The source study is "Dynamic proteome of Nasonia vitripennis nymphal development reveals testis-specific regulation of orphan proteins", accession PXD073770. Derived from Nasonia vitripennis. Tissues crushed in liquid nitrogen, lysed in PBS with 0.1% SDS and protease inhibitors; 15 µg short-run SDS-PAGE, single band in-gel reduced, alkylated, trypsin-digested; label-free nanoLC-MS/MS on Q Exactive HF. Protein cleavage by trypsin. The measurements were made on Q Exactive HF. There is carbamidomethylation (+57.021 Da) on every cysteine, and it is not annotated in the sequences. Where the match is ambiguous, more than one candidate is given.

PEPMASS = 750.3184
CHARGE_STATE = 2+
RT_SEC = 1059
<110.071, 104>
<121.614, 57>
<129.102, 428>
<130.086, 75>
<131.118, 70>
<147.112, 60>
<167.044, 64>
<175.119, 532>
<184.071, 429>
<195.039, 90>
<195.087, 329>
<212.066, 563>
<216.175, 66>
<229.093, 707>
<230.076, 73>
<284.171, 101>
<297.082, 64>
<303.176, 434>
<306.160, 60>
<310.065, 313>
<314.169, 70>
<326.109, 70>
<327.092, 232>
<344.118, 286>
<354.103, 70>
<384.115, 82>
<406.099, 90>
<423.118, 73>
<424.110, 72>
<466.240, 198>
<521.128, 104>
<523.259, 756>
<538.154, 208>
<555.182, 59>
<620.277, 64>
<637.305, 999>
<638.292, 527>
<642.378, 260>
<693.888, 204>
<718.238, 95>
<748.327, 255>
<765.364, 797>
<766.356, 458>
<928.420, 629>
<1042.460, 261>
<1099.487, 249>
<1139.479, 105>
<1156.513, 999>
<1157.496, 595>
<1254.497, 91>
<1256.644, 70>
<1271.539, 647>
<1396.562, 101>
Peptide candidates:
1) NNDGGNYQNGYQR - 99%
Chemical formula: C60H86N22O24; Error: +2.5 ppm; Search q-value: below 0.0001; Taxon: Nasonia vitripennis; Order not fixed by the main ion series: none
Peak assignments:
175.119: y(1)+
303.176: y(2)+
466.240: y(3)+
523.259: y(4)+
637.305: y(5)+
765.364: y(6)+
928.420: y(7)+
1042.460: y(8)+
1099.487: y(9)+
1156.513: y(10)+
1271.539: y(11)+
229.093: b(2)+
344.118: b(3)+
620.277: y(5)-NH3+
748.327: y(6)-NH3+
1139.479: y(10)-NH3+
1254.497: y(11)-NH3+
212.066: b(2)-NH3+
326.109: b(3)-H2O+
327.092: b(3)-NH3+
384.115: b(4)-NH3+
555.182: b(6)-NH3+
718.238: b(7)-NH3+
230.076: ND internal